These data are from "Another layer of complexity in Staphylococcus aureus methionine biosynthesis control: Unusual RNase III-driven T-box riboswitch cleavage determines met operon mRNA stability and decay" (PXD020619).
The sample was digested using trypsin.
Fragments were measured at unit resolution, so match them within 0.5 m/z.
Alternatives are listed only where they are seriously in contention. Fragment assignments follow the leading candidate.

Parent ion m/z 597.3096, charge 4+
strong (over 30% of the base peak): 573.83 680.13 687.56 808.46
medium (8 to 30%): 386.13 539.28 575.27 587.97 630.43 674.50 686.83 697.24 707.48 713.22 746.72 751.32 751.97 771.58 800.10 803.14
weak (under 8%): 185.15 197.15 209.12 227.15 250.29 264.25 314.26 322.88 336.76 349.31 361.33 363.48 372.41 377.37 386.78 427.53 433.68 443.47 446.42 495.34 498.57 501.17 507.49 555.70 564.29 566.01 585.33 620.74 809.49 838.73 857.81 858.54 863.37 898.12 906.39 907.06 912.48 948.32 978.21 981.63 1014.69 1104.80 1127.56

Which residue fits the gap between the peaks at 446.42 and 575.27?
A difference of 128.85 is observed; it matches glutamate (E), residue mass 129.04.

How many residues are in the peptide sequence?
Residue count: 19.

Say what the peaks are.
b2	250.29
y2	314.26
b6^2	336.76
b3	349.31
b7^2	386.13
b4	446.42
b9^2	507.49
y12^3	539.28
b10^2	564.29
y8^2	573.83
b5	575.27
y9^2	630.43
y16^3	680.13
y10^2	687.56
y17^3	713.22
y11^2	751.32
b7	771.58
y12^2	808.46
y13^2	857.81
y14^2	906.39

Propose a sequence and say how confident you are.
LK[Label:13C(6)15N(2)]VPEPVNQNIYEMNR[Label:13C(6)15N(4)]EER[Label:13C(6)15N(4)] (confident)

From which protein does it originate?
Glutamine synthetase (glnA, P0A040), residues 364 to 382 (not unique: other genes encoding it, 3).

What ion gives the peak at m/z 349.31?
The identity of the m/z 349.31 peak is b3: the first 3 residues (LKV), charge 1+.